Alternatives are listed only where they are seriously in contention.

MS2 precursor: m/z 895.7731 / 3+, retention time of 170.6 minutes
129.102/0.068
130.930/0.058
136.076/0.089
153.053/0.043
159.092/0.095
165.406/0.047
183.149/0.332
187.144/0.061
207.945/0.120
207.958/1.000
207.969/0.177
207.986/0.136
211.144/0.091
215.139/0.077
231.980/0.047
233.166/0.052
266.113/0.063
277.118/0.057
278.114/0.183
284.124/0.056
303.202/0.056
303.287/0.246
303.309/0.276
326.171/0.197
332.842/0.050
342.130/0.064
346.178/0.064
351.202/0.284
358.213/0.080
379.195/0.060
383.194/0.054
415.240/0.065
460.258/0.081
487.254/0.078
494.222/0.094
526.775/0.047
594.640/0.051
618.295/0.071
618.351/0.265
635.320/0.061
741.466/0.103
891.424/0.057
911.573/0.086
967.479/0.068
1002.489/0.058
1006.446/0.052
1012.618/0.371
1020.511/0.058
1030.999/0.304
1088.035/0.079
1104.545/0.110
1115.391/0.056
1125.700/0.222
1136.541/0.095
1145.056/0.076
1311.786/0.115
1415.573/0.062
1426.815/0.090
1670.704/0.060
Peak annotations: {"y_6": 741.466, "y_8": 911.573, "y_9": 1012.618, "y_10": 1125.700, "y_11": 1311.786, "y_12": 1426.815, "y_17(2+)": 1002.489, "y_18(2+)": 1030.999, "y_20(2+)": 1145.056, "b_3": 284.124, "y_1-H2O": 129.102, "y_20-NH3(2+)": 1136.541, "b_3-H2O": 266.113, "b_4-H2O": 379.195, "b_5-H2O": 494.222, "int PID": 326.171, "int GPID": 383.194, "immonium W": 159.092}
Proposed sequence: EGPIDLGAC(+45.99)NQDDWITAVRPVIEK
Estimated probability: 90%
Modified residues: methylthio (MMTS) blocking on C9
Molecular formula: C116H185N31O38S2
Monoisotopic mass: 2684.2938 Da
Matched intensity: 31%
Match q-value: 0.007
Protein match: Ubiquitin carboxyl-terminal hydrolase isozyme L5 (Uchl5, Q9WUP7)
Location: 183-206
Stretches of unproven order: E1-P3, D5-L6, A8-D12, A17-V18, R19-K24

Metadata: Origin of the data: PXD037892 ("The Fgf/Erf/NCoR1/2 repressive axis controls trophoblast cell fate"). Organism: Mus musculus. The digestion used trypsin. The fragmentation method was HCD.